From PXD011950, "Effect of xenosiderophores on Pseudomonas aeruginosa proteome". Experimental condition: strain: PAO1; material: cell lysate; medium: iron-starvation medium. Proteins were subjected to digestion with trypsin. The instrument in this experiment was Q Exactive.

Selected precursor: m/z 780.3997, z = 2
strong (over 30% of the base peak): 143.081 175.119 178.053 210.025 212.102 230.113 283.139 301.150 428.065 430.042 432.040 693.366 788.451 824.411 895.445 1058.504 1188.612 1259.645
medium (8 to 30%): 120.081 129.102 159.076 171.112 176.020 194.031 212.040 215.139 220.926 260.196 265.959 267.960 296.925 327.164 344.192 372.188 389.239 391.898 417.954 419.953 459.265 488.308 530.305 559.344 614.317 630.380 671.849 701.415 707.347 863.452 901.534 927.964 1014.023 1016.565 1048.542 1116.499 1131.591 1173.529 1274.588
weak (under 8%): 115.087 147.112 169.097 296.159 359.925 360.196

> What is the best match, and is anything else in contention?
AASAAGDDLSAAAVEIK
Chance of being right: 99%

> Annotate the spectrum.
y1 +K (147.11) | y2 +I (260.20) | y3 +E (389.24) | y4 +V (488.31) | y5 +A (559.34) | y6 +A (630.38) | y7 +A (701.42) | y8 +S (788.45) | y9 +L (901.53) | y10 +D (1016.57) | y11 +D (1131.59) | y12 +G (1188.61) | y13 +A (1259.65) | b2 +AA (143.08) | b3 +S (230.11) | b4 +A (301.15) | b5 +A (372.19) | y1-H2O (129.10) | b3-H2O (212.10) | b4-H2O (283.14) | a2 (115.09) | a5 (344.19) | AS internal (159.08) | AV internal (171.11)
Probable second peptide in the scan: AASGTDYAMYAVANR/2 at m/z 780.86, with y1 (175.12) | y3 (360.20) | y4 (459.27) | y5 (530.31) | y6 (693.37) | y7 (824.41) | y8 (895.45) | y9 (1058.50) | y10 (1173.53) | y11 (1274.59)